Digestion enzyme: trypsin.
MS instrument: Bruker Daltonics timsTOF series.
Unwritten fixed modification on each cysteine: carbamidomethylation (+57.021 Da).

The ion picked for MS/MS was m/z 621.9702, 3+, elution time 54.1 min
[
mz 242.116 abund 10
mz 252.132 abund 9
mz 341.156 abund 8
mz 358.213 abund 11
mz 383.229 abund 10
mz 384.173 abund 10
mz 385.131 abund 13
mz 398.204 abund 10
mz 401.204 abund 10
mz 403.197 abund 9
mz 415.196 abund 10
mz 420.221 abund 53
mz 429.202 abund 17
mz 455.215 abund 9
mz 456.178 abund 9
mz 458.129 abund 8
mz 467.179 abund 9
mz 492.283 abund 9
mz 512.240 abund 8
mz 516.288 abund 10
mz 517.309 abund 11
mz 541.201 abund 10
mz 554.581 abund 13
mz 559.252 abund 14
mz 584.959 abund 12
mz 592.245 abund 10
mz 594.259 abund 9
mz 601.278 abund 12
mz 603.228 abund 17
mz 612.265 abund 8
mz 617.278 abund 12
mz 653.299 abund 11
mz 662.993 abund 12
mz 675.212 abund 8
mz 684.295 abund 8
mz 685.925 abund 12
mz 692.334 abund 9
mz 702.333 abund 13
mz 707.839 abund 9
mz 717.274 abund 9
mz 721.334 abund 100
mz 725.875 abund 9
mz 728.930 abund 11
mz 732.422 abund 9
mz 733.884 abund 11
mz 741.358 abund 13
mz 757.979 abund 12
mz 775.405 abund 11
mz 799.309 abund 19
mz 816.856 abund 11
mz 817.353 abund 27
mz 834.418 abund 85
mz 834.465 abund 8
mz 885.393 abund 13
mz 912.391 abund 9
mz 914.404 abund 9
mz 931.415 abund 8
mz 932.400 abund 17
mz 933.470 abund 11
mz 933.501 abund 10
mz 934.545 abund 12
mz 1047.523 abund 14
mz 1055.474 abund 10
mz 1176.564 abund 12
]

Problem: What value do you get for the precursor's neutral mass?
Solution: 1862.889 Da, the result of (m/z minus 1.00728) times 3.

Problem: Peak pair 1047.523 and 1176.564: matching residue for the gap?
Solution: For a gap of 129.041, the match is glutamate (E), with residue mass 129.043.

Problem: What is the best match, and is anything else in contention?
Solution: TIADESAENVIDWWSK - high, 99%

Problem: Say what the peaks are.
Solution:
b(4)	401.204
y(3)-NH3	403.197
int. IDW	415.196
y(3)	420.221
b(5)-H2O	512.240
int. IDWW	601.278
b(6)	617.278
y(5)	721.334
y(14)-NH3^2	816.856
b(8)	817.353
y(6)	834.418
b(9)	931.415
y(7)	933.470
y(8)	1047.523
y(9)	1176.564

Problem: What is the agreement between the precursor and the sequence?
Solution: The calculated m/z is 621.9635, so the error is +10.8 ppm.

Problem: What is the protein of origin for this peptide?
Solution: Fer-1-like protein 6 (FER1L6, Q2WGJ9, Homo sapiens), residues 1201 to 1216; number of other genes with the same peptide: 20.

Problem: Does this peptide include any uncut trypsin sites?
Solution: The peptide contains none.